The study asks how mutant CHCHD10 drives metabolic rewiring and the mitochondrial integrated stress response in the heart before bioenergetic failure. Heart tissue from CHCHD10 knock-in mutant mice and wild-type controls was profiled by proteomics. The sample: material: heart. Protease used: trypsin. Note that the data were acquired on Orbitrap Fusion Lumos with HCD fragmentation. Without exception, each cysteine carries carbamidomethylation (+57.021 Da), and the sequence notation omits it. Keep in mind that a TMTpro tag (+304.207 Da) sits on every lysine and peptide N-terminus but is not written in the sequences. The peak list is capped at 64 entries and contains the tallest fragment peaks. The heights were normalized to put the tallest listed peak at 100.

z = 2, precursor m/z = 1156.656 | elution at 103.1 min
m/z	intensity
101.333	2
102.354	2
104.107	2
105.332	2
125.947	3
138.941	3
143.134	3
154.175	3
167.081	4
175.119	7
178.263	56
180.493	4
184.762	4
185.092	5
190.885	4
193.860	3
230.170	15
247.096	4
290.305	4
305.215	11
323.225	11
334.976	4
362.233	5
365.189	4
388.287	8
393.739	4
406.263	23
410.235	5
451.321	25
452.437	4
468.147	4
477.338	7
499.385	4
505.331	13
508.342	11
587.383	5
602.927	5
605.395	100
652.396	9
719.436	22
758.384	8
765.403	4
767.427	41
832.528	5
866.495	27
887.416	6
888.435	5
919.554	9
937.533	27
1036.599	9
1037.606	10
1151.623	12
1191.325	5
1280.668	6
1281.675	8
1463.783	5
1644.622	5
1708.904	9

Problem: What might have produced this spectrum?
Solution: TVFDVAVDELSLNPGK
Certainty: 0.99

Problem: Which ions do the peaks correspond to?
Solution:
605.40  y3
767.43  b4
866.50  b5
937.53  b6
451.32  y1
406.26  b1
719.44  y4
505.33  b2
1151.62  b8
305.22  intact tag
508.34  y2
1037.61  b7 isotope
919.55  y6
652.40  b3
1036.60  b7
1281.68  b9 isotope
477.34  a2
1280.67  b9
832.53  y5
587.38  y3-H2O

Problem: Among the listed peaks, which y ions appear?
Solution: y1, y2, y3, y4, y5 and y6.

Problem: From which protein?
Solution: Hexokinase-2 (Hk2, O08528), residues 723 to 738.